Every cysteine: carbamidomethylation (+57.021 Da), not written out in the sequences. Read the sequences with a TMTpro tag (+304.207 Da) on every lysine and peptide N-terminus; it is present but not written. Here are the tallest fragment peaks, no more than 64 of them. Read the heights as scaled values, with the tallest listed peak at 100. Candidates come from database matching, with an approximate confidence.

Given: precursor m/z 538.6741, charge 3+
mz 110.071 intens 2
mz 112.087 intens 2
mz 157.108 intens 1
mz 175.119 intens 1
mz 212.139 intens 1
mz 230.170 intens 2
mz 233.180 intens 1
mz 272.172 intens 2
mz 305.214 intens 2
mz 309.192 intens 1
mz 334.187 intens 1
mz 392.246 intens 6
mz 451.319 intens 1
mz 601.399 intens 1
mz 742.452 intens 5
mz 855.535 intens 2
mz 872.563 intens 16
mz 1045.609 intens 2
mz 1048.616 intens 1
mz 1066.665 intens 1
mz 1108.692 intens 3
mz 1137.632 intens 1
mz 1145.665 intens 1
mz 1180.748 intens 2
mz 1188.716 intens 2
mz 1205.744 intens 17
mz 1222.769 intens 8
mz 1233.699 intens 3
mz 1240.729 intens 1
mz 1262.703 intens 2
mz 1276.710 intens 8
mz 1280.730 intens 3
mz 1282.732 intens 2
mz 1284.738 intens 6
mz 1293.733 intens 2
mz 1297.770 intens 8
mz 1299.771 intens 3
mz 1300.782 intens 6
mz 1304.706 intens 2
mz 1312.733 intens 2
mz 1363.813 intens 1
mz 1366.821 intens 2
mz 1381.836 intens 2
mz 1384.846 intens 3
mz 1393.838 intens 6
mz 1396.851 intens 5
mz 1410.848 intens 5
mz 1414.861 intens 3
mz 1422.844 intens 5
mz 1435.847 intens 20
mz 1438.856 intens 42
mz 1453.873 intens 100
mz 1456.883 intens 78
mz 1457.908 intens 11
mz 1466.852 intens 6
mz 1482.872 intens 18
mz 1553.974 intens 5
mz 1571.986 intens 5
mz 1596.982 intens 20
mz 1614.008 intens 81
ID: SPPRPAKPR (fairly confident)
Modifications: only the fixed ones; Elemental formula: C60[13C]14H126N18[15N]4O17; Calculated mass: 1613.0022 Da; Intensity explained: 26%; Bonds covered: 4 of 8; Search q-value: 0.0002; Observed mass: 1613.000 Da
Peak labels:
mz 110.071 intens 2 = ?
mz 112.087 intens 2 = imm R-NH3
mz 157.108 intens 1 = y1-H2O
mz 175.119 intens 1 = y1
mz 212.139 intens 1 = ?
mz 230.170 intens 2 = ?
mz 233.180 intens 1 = ?
mz 272.172 intens 2 = y2
mz 305.214 intens 2 = tag ion
mz 309.192 intens 1 = ?
mz 334.187 intens 1 = ?
mz 392.246 intens 6 = b1
mz 451.319 intens 1 = ?
mz 601.399 intens 1 = ?
mz 742.452 intens 5 = b4
mz 855.535 intens 2 = y5-NH3
mz 872.563 intens 16 = y5
mz 1045.609 intens 2 = ?
mz 1048.616 intens 1 = ?
mz 1066.665 intens 1 = ?
mz 1108.692 intens 3 = y7-NH3
mz 1137.632 intens 1 = ?
mz 1145.665 intens 1 = ?
mz 1180.748 intens 2 = ?
mz 1188.716 intens 2 = ?
mz 1205.744 intens 17 = y8-NH3
mz 1222.769 intens 8 = y8
mz 1233.699 intens 3 = ?
mz 1240.729 intens 1 = ?
mz 1262.703 intens 2 = ?
mz 1276.710 intens 8 = ?
mz 1280.730 intens 3 = ?
mz 1282.732 intens 2 = ?
mz 1284.738 intens 6 = ?
mz 1293.733 intens 2 = ?
mz 1297.770 intens 8 = ?
mz 1299.771 intens 3 = ?
mz 1300.782 intens 6 = ?
mz 1304.706 intens 2 = ?
mz 1312.733 intens 2 = ?
mz 1363.813 intens 1 = ?
mz 1366.821 intens 2 = ?
mz 1381.836 intens 2 = ?
mz 1384.846 intens 3 = ?
mz 1393.838 intens 6 = ?
mz 1396.851 intens 5 = ?
mz 1410.848 intens 5 = ?
mz 1414.861 intens 3 = ?
mz 1422.844 intens 5 = ?
mz 1435.847 intens 20 = ?
mz 1438.856 intens 42 = ?
mz 1453.873 intens 100 = ?
mz 1456.883 intens 78 = ?
mz 1457.908 intens 11 = ?
mz 1466.852 intens 6 = ?
mz 1482.872 intens 18 = ?
mz 1553.974 intens 5 = ?
mz 1571.986 intens 5 = ?
mz 1596.982 intens 20 = ?
mz 1614.008 intens 81 = precursor

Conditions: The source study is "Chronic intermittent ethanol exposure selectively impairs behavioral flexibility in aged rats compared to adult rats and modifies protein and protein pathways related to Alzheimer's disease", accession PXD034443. In terms of species, the sample is from Rattus norvegicus. Sample details: material: hippocampus; time: aged (70 weeks old at start); tmt mix: ethanol gavage and water gavage rats; fraction: 14. The protease here was trypsin. Source instrument: Q Exactive HF.